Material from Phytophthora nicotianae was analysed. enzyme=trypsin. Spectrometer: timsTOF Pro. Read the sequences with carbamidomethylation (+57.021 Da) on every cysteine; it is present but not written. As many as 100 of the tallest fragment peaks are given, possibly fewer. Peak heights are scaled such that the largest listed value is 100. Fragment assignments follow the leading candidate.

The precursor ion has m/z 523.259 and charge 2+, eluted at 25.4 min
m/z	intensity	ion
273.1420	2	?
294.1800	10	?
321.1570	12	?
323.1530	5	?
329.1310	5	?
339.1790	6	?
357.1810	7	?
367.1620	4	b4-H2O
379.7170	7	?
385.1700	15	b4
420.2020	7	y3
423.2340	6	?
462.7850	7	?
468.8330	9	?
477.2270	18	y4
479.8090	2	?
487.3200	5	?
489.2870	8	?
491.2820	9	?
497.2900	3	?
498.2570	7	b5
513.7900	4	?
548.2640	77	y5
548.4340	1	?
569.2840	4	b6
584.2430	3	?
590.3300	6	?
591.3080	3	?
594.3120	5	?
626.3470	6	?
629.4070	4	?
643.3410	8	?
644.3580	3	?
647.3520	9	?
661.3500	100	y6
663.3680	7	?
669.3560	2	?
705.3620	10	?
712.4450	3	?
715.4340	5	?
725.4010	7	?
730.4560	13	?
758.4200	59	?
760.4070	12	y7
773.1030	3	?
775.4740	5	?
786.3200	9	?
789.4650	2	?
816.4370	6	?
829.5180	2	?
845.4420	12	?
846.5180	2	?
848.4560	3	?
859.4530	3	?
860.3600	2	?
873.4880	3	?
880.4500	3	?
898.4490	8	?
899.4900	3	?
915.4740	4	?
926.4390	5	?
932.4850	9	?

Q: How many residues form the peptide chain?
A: Its length is 10 residues.

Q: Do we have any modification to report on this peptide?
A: Yes, the peptide has cyclisation to pyroglutamate on the N-terminus.

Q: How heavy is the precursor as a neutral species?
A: Evaluating 2 × (m/z − 1.00728) gives 1044.503 Da.

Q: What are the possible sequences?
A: (pyro)-QSSVLAGMNR (confidence 99%)

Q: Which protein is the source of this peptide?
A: ELMO domain-containing protein (L915_12148, W2GHM1), residues 842 to 851; the same sequence is also encoded elsewhere (other genes: 5).

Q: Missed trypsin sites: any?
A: No site was missed.